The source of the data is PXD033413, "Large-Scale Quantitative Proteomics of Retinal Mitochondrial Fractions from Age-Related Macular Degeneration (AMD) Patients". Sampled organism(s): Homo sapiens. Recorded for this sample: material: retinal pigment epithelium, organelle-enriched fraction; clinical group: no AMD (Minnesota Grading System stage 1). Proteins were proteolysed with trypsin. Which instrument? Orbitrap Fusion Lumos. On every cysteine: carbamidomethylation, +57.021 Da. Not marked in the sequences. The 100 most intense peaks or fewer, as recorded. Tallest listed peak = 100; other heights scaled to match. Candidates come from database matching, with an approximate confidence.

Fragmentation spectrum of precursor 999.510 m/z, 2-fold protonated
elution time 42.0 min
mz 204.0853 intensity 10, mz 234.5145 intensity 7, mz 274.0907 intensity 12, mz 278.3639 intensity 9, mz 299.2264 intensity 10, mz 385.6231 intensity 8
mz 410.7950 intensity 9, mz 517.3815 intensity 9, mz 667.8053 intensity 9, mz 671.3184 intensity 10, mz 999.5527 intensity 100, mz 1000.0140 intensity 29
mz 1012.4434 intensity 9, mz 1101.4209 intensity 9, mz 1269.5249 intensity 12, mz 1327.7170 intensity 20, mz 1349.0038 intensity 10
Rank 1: YLQEHPEDQEKVELLK
Assignment confidence: toss-up
Identified fragments: y(11) (1327.72) | b(10) (1269.52) | b(5) (671.32) | b(8) (1012.44)